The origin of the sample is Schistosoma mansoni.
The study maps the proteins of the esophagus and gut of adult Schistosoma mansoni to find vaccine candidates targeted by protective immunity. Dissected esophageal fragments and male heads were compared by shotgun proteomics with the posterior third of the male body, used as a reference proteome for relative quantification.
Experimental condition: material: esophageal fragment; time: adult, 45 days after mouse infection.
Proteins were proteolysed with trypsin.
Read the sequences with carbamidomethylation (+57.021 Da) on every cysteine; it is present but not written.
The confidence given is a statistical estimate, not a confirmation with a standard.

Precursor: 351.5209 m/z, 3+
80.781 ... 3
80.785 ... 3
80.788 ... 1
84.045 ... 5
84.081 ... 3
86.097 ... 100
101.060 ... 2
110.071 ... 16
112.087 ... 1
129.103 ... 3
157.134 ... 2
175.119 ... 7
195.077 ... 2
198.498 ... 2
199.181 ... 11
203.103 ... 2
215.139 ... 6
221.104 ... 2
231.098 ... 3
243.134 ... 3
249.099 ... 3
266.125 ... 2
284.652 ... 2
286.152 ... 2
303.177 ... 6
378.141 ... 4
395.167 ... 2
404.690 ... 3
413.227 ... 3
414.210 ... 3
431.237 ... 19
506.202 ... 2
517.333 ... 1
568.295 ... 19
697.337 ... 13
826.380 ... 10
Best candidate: LIEEHQQR
Estimated confidence: 0.99
Modifications: none
Monoisotopic mass: 1051.5411 Da
Precursor mass error: -0.2 ppm
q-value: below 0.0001
Protein: Polyadenylate-binding protein (G4VQ61)
Precursor neutral mass: 1051.541 Da
Order not shown by the fragments: none
Fragment assignments: Imm-E-H2O at 84.045, Imm-L/I at 86.097, Imm-H at 110.071, Imm-R-NH3 at 112.087, y1 at 175.119, a2 at 199.181, int. IE-CO at 215.139, int. IE at 243.134, int. HQ at 266.125, y4++ at 284.652, y2-NH3 at 286.152, y2 at 303.177, int. EHQ at 395.167, y6-H2O++ at 404.690, y3-H2O at 413.227, y3-NH3 at 414.210, y3 at 431.237, y4 at 568.295, y5 at 697.337, y6 at 826.380